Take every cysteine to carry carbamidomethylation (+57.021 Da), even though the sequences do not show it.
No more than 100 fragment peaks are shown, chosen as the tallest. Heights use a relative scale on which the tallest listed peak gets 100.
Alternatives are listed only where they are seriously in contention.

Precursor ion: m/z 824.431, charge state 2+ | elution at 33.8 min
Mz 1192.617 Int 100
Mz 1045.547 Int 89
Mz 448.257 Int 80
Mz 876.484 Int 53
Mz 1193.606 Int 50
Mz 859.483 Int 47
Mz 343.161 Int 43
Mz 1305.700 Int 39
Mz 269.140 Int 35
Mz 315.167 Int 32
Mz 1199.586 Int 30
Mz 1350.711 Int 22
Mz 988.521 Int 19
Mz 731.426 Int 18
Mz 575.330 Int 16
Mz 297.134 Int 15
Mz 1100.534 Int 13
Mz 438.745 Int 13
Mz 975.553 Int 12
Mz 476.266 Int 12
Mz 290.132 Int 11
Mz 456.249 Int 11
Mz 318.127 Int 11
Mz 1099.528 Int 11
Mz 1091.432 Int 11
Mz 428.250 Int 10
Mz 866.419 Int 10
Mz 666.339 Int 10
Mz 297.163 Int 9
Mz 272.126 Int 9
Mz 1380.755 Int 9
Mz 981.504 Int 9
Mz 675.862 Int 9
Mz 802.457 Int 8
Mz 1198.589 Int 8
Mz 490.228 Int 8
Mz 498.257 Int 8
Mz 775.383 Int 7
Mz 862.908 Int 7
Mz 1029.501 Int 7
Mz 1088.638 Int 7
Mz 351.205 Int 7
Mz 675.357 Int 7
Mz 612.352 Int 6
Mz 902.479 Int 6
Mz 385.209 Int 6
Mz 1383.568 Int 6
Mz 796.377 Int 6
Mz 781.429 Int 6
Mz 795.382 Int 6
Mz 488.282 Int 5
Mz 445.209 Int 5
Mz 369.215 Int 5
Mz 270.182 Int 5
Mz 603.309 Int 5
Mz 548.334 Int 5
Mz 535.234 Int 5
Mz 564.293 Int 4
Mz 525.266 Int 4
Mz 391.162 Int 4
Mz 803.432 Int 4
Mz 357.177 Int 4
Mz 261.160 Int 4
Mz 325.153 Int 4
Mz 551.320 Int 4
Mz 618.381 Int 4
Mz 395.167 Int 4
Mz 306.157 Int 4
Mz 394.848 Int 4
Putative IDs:
#1 ADGVIFGEGAGVVGLMR	99%
Calculated monoisotopic mass: 1646.8450 Da
Intensity explained: 45%
Bonds covered: 10 of 16
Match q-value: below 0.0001
Protein: Polyketide synthase type I (MXAN_3462, Q1D6R4)
Residues: 791-807
Organism: Myxococcus xanthus
Neutral mass: 1646.847 Da
Order not fixed by the main ion series: A1-V4, G11-V12, G14-L15, M16-R17
Ion assignments:
- 306.157: y2
- 476.266: y4
- 575.330: y5
- 731.426: y7
- 802.457: y8
- 859.483: y9
- 988.521: y10
- 1045.547: y11
- 1192.617: y12
- 1305.700: y13
- 343.161: b4
- 456.249: b5
- 603.309: b6
- 325.153: b4-H2O
- 315.167: a4
- 428.250: a5
- 270.182: int GVI
- 272.126: int DGV
- 385.209: int DGVI
- 391.162: int FGEG

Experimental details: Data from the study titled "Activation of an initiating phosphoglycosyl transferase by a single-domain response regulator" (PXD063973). The origin of the sample is Myxococcus xanthus DK 1622. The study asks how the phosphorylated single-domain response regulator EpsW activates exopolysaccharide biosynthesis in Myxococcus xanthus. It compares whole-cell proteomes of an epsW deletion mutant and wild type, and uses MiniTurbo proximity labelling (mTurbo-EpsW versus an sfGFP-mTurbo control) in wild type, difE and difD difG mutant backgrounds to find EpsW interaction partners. Proteolytic enzyme: trypsin. Spectra were acquired by HCD fragmentation; the instrument was Orbitrap Exploris 480.